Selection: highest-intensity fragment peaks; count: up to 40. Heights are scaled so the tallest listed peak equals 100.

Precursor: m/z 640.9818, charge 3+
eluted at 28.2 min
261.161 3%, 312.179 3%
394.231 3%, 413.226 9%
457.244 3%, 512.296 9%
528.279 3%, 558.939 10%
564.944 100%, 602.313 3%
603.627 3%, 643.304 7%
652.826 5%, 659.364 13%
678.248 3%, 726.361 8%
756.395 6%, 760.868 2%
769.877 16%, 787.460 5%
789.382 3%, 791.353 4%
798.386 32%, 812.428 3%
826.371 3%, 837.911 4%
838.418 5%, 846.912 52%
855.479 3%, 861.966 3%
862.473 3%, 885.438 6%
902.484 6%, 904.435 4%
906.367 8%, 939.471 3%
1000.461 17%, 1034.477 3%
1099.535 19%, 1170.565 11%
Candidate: LDPGSFC[Carbamidomethyl]ELDKFVTHR
Estimated probability: 99%
Modifications: carbamidomethylation on C7
From protein: Propionyl-CoA carboxylase beta chain (pccB, Q1DDA0)
Taxon: Myxococcus xanthus
Neutral mass: 1919.924 Da
Peptide ends: one end was not made by the enzyme
Residues whose order the peaks leave open: C7-E8, H15-R16
Interpreted peaks: 312.179 [y2]; 413.226 [y3]; 512.296 [y4]; 659.364 [y5]; 787.460 [y6]; 394.231 [y6++]; 902.484 [y7]; 652.826 [y10++]; 726.361 [y11++]; 769.877 [y12++]; 798.386 [y13++]; 846.912 [y14++]; 564.944 [y14+++]; 904.435 [y15++]; 906.367 [b8]; 760.868 [y12-H2O++]; 789.382 [y13-H2O++]; 837.911 [y14-H2O++]; 838.418 [y14-H2O++ M+1]

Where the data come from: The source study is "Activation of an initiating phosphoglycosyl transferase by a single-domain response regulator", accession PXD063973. Sample origin: Myxococcus xanthus DK 1622. Sample details: strain: DK1622 background; material: cells. The digesting enzyme was trypsin. Instrument used: Orbitrap Exploris 480. Fragmentation used: HCD.